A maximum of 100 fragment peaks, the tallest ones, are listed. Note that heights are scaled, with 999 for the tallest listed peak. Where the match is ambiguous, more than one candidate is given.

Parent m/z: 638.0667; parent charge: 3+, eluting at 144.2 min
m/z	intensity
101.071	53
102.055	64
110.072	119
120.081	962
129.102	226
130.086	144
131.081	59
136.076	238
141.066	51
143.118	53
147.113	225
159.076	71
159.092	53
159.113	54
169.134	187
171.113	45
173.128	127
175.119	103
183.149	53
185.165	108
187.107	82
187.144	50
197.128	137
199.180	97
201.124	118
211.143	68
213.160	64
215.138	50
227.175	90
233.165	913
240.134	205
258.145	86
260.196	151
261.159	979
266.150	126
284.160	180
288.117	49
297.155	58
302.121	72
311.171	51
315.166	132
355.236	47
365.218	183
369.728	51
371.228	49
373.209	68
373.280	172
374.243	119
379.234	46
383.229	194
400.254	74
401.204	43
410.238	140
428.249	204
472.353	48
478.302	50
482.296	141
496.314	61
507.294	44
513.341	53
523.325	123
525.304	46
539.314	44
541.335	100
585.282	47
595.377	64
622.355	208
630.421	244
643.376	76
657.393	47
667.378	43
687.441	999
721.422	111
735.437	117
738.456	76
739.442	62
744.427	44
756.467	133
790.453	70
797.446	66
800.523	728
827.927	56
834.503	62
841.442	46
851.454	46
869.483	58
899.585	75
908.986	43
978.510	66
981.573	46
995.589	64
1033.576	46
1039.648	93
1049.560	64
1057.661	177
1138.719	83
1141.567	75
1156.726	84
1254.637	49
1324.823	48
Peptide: FLLPVSVVGTVIGGTVLLK
P(correct): 99%
Modifications: none | Molecular formula: C92H158N20O23 | Calculated monoisotopic mass: 1911.1809 Da | Precursor mass error: -1.4 ppm | Share of listed intensity explained: 71% | Cleavages seen: 13 of 18 | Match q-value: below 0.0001 | Organism: Mus musculus | Observed mass: 1911.178 Da
Peaks accounted for:
147.113 → y1+ +K
260.196 → y2+ +L
373.280 → y3+ +L
187.144 → y3++
472.353 → y4+ +V
630.421 → y6+ +GT
687.441 → y7+ +G
800.523 → y8+ +I
899.585 → y9+ +V
1057.661 → y11+ +GT
1156.726 → y12+ +V
261.159 → b2+ +FL
374.243 → b3+ +L
657.393 → b6+ +PVS
756.467 → b7+ +V
129.102 → y1-H2O+
130.086 → y1-NH3+
1039.648 → y11-H2O+
1138.719 → y12-H2O+
1324.823 → y14-H2O+
738.456 → b7-H2O+
995.589 → b10-H2O+
233.165 → a2+
131.081 → internal-GT-CO
141.066 → internal-GT-H2O
143.118 → internal-IG-CO
159.076 → internal-GT
159.113 → internal-VS-CO
169.134 → internal-PV-CO
171.113 → internal-IG
173.128 → internal-TV-CO
183.149 → internal-LP-CO
185.165 → internal-VI-CO
187.107 → internal-VS
197.128 → internal-PV
199.180 → internal-LL-CO
201.124 → internal-TV
211.143 → internal-LP
213.160 → internal-VI
227.175 → internal-LL
240.134 → internal-VGT-H2O
258.145 → internal-VGT
266.150 → internal-PVS-H2O
284.160 → internal-PVS
315.166 → internal-GGTV
371.228 → internal-GTVI
383.229 → internal-PVSV
482.296 → internal-PVSVV
120.081 → F immonium

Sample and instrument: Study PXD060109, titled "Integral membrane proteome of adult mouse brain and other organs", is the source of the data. The sample analysed here came from Mus musculus. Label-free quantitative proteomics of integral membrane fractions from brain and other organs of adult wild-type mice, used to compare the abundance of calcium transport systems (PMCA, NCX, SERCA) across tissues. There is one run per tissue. Sample conditions: genotype: wild type; material: lung; extract: integral membrane fraction (carbonate-extracted); time: adult. The proteins had been digested by trypsin.